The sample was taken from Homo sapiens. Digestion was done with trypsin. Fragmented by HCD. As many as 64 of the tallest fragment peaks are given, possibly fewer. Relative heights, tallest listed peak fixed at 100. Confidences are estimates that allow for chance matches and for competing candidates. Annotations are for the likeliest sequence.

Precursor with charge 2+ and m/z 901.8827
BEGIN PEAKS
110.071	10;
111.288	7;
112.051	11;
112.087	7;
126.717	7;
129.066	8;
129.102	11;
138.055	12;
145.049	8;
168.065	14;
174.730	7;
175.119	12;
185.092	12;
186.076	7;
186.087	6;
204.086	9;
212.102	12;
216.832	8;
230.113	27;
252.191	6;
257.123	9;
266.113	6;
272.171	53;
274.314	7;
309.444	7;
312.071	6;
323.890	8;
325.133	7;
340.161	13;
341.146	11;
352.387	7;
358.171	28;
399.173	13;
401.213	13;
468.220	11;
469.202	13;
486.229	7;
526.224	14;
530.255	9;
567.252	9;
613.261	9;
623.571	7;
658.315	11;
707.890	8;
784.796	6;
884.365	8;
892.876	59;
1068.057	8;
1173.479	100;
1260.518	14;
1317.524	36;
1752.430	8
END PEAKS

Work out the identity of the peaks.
{"y1": 175.119, "y2": 272.171, "y3": 401.213, "y4": 530.255, "y5": 658.315, "y9": 1173.479, "y10": 1260.518, "y11": 1317.524, "b2": 230.113, "b4": 358.171, "b5": 486.229, "b2-H2O": 212.102, "b4-H2O": 340.161, "b4-NH3": 341.146, "b5-H2O": 468.220, "b5-NH3": 469.202, "b6-NH3": 526.224, "b7-NH3": 613.261, "parent-H2O²⁺": 892.876, "int AG": 129.066, "int SP": 185.092, "int GQ": 186.087, "int AGQ": 257.123, "immonium R-NH3": 112.087}

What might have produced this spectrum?
QTAGQGSPC[Carbamidomethyl]EEQEEPR (0.99)

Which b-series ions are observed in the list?
b2, b4 and b5.

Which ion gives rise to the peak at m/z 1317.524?
Identity of m/z 1317.524: y11 - the last 11 residues (GSPCEEQEEPR), charge 1+.

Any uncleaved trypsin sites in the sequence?
No missed sites.

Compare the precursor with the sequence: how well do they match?
Computed m/z 901.8841, giving -1.6 ppm error.